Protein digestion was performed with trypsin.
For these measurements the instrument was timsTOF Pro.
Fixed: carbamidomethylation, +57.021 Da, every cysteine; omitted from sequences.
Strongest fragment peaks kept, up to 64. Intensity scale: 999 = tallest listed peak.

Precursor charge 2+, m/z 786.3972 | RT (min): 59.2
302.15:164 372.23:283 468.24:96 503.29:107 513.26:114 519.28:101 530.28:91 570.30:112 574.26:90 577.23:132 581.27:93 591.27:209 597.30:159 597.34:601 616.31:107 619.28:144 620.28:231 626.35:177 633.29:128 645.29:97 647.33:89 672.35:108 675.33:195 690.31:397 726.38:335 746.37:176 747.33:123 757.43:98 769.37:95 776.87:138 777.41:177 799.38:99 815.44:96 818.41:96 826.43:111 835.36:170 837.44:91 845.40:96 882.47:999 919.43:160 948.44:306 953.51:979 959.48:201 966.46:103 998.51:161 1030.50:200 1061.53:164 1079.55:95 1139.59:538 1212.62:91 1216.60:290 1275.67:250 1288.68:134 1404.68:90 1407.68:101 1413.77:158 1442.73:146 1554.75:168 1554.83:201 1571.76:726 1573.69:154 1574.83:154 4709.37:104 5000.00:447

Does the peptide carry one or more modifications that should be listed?
None to report.

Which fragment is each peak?
y3: 372.23
y5: 597.34
y6: 726.38
y8: 882.47
y9: 953.51
y10: 1139.59
y10++: 570.30
b3: 302.15
b5: 619.28
b6: 690.31
b7: 747.33
precursor: 1571.76

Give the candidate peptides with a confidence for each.
LGMMWAGVEPQPQK
Conf.: very likely

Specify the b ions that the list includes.
b3, b5, b6 and b7.

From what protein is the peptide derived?
Uncharacterized protein (OXD698_LOCUS6959, A0A818NXL0, Adineta steineri), residues 79 to 92 (not unique: other genes encoding it, 9).

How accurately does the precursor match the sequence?
The calculated value is m/z 786.3891, and the resulting error is +10.3 ppm.

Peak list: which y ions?
y3, y5, y6, y8, y9 and y10.